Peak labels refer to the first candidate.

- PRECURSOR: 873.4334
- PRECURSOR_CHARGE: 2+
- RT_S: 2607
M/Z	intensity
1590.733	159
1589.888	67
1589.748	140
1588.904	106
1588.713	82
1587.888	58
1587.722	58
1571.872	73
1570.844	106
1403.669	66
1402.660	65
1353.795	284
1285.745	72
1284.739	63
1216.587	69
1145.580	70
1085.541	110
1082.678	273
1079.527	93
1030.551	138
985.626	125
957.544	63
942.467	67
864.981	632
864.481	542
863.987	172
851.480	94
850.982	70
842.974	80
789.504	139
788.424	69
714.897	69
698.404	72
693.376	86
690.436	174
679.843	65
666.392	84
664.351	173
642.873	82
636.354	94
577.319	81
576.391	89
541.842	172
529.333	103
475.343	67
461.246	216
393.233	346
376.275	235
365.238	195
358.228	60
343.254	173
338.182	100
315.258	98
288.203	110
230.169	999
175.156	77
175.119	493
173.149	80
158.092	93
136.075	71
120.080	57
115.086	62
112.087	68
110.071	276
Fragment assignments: 230.169 = cleaved tag; 175.119 = y1; 110.071 = imm(H); 1085.541 = b9; 158.092 = y1-17; 693.376 = b5; 136.075 = imm(Y); 112.087 = imm(R-17); 358.228 = b2; 120.080 = imm(F)
Shortlist: {"[TMT6plex]-GATYAFTGSHYWR": "90%"}
Elemental formula: C79[13C]4H113N20[15N]O21
Calculated mass: 1744.8524 Da
Precursor error: -0.1 ppm
Bond coverage: 4 of 12
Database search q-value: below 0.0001
Protein: Hemopexin (Hpx, Q91X72)
Location: 270-282
Precursor neutral mass: 1744.852 Da

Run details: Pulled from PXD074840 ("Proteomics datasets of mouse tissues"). Sample from Mus musculus. Sample details: strain: C57BL/6N; sex: male and female mixed in TMT set. The proteins underwent trypsin digestion. Instrument: Orbitrap Exploris 240; fragmentation: HCD.